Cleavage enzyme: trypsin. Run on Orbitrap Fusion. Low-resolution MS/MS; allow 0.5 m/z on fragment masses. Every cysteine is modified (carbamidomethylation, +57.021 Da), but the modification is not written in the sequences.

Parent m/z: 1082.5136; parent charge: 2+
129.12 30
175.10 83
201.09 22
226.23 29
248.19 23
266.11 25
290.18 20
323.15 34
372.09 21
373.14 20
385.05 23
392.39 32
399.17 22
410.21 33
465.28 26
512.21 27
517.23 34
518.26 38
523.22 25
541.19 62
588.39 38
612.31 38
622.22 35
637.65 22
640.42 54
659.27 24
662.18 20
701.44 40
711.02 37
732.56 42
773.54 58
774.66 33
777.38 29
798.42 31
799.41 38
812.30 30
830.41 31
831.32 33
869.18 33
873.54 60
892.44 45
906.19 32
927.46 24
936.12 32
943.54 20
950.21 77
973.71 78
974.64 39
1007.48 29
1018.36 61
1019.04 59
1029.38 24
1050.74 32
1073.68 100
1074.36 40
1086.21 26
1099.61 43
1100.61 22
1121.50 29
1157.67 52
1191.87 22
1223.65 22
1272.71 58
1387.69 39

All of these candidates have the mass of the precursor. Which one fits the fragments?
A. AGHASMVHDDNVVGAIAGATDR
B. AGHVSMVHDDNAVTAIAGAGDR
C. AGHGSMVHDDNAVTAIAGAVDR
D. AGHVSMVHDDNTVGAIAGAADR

Candidate C. Matches (b and y ions) = 10 for A, 9 for B, 23 for C and 7 for D.

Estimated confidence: very strong
Explained peaks: prec-18^2+ 1073.68, y1 175.10, y19^2+ 950.21, b6 541.19, y9 873.54, y13 1272.71, b7 640.42, y12 1157.67, b9 892.44, b15^2+ 732.56, y7 701.44, y14 1387.69, y6 588.39, a7 612.31, b7-18 622.22, y5 517.23, b4 323.15, b5 410.21, b2 129.12, b8 777.38, b10 1007.48, b11 1121.50, b6-18 523.22, b3 266.11, b3-18 248.19, y2 290.18